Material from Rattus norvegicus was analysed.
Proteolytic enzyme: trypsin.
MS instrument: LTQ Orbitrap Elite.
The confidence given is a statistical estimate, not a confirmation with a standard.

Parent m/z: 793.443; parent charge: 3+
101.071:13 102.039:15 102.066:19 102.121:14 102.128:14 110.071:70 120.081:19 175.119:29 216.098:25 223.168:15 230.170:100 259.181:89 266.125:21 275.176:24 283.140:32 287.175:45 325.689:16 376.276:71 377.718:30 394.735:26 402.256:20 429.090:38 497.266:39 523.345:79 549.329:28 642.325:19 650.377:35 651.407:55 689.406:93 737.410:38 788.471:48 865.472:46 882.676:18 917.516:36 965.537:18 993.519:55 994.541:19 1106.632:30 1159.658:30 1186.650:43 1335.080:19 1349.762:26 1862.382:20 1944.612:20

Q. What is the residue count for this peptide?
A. Peptide length = 16 residues.

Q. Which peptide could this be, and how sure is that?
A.
- [TMT6plex]-TAFTSQQLLELEHQFK[TMT6plex], 99%

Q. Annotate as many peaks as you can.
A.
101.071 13 immonium Q
102.039 15 ?
102.066 19 ?
102.121 14 ?
102.128 14 ?
110.071 70 immonium H
120.081 19 immonium F
175.119 29 ?
216.098 25 internal-SQ
223.168 15 ?
230.170 100 tag ion
259.181 89 ?
266.125 21 internal-HQ
275.176 24 ?
283.140 32 ?
287.175 45 ?
325.689 16 ?
376.276 71 y1
377.718 30 ?
394.735 26 y4 2+
402.256 20 b2
429.090 38 ?
497.266 39 ?
523.345 79 y2
549.329 28 b3
642.325 19 ?
650.377 35 b4
651.407 55 y3
689.406 93 ?
737.410 38 b5
788.471 48 y4
865.472 46 b6
882.676 18 ?
917.516 36 y5
965.537 18 a7
993.519 55 b7
994.541 19 ?
1106.632 30 b8
1159.658 30 y7
1186.650 43 ?
1335.080 19 ?
1349.762 26 ?
1862.382 20 ?
1944.612 20 ?

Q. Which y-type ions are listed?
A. y1, y2, y3, y4, y5 and y7.

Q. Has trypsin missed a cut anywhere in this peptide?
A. No.

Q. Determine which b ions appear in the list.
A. b2, b3, b4, b5, b6, b7 and b8.